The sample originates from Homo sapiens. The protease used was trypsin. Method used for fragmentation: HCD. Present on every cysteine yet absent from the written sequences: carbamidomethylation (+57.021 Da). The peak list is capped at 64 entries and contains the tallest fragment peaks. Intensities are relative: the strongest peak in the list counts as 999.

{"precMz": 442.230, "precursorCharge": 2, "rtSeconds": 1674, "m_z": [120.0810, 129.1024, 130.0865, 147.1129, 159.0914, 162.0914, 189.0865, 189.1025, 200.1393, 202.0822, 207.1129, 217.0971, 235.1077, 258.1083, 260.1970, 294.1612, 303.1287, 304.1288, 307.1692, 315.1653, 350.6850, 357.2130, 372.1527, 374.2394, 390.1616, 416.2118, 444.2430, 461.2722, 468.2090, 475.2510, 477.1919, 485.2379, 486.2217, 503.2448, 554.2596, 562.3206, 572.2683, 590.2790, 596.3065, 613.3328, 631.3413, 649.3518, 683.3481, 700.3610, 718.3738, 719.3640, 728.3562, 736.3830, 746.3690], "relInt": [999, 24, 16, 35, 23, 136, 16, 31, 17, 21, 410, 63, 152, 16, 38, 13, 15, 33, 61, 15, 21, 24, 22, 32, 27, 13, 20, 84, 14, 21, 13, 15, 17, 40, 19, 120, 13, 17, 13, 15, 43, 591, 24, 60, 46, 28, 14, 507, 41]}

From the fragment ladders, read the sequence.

With a charge of 2+, the precursor at m/z 442.230 amounts to 882.445 Da as a neutral molecule.

y series read C-terminus first; origin at water plus a proton (19.018):
y1 147.1129: +128.0951 = K
y2 260.1970: +113.0841 = L/I
y3 374.2394: +114.0424 = N
y4 461.2722: +87.0328 = S
y5 562.3206: +101.0484 = T
y6 649.3518: +87.0312 = S
y7 736.3830: +87.0312 = S
End of the y ladder to MH+: 147.07 = F

The peptide assignment is FSSTSNLK, for which the calculated mass is 882.445 Da. The steps do not tell L from I, so the letters chosen there are not shown by the ladders.

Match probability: 0.99
Annotated peaks:
* 120.08 = imm(F)
* 129.10 = y1-H2O
* 130.09 = y1-NH3
* 147.11 = y1
* 189.09 = ST internal
* 202.08 = SN internal
* 207.11 = a2
* 217.10 = b2-H2O
* 235.11 = b2
* 260.20 = y2
* 303.13 = TSN internal
* 304.13 = b3-H2O
* 315.17 = SNL internal
* 357.21 = y3-NH3
* 374.24 = y3
* 390.16 = STSN internal
* 416.21 = TSNL internal
* 444.24 = y4-NH3
* 461.27 = y4
* 562.32 = y5
* 631.34 = y6-H2O
* 649.35 = y6
* 718.37 = y7-H2O
* 719.36 = y7-NH3
* 736.38 = y7